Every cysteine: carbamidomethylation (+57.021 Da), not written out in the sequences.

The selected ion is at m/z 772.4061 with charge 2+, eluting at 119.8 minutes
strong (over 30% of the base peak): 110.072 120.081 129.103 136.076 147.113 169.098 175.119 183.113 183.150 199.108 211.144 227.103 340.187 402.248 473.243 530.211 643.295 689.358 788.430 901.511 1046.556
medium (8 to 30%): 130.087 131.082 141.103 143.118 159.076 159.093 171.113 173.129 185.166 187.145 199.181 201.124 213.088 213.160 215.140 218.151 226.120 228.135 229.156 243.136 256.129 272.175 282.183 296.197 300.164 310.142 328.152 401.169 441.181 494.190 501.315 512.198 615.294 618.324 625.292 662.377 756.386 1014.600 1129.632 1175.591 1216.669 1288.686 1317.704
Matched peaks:
- 147.113: y1 +K
- 218.151: y2 +A
- 662.377: y6
- 1046.556: y9 +PTW
- 1175.591: y10 +E
- 1288.686: y11 +L
- 159.076: b2 +SA
- 256.129: b3 +P
- 129.103: y1-18
- 130.087: y1-17
- 201.124: y2-17
- 131.082: a2
- 228.135: a3
- 159.093: W immonium
Shortlist:
* SAPLEPTWTETLAK, probability 0.99
PTMs: none; Calculated mass: 1542.7930 Da; Precursor error: +3.0 ppm; Intensity explained: 18%; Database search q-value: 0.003; Measured neutral mass: 1542.798 Da; Residues the ladder does not order: S1-A2, P6-W8, T9-L12

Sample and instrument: The study's record names Caenorhabditis elegans and Homo sapiens. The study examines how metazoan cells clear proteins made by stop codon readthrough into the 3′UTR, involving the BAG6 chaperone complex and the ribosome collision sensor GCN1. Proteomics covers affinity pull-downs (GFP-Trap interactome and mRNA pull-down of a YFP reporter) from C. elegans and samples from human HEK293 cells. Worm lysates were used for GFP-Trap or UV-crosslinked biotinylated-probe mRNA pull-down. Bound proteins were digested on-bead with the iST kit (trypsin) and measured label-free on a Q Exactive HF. Cleavage enzyme: trypsin. MS/MS on Q Exactive HF, fragmentation by HCD.